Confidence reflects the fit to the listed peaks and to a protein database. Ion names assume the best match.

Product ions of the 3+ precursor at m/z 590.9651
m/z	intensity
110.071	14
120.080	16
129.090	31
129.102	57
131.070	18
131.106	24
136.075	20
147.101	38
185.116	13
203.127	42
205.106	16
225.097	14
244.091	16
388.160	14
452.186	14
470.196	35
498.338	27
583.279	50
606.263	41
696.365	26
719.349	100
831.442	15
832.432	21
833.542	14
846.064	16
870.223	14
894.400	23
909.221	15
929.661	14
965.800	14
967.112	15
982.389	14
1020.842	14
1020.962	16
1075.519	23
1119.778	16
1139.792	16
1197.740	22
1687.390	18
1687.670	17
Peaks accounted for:
- 470.20: y4
- 583.28: y5
- 696.37: y6
- 225.10: b2
- 388.16: b3
- 606.26: b5
- 719.35: b6
- 832.43: b7
- 1075.52: b9
- 452.19: y4-H2O
- 244.09: int. DQ
- 110.07: Imm-H
- 120.08: Imm-F
- 136.08: Imm-Y
ID: SHYFALIDQLIEGHQ
Match probability: 99%
Error: -0.1 ppm | Explained intensity: 43% | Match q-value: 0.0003 | Source protein: Alpha-mannosidase (MAN2A2, E1BGJ4) | Residues: 318-332 | Species: Bos taurus | Measured neutral mass: 1769.873 Da | Residues whose order the peaks leave open: S1-H2, F4-A5, D8-Q9, E12-Q15

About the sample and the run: The sample originates from Bos taurus. Cell lysis, BoLA-I depletion then BoLA-DR immunoaffinity capture (ILA-21), acid elution, RP-HPLC fractionation with odd/even pooling; nanoLC-MS/MS on PepMap C18, HCD top20 on Orbitrap Fusion Lumos or Q Exactive HF-X. The peptides were measured without protease digestion.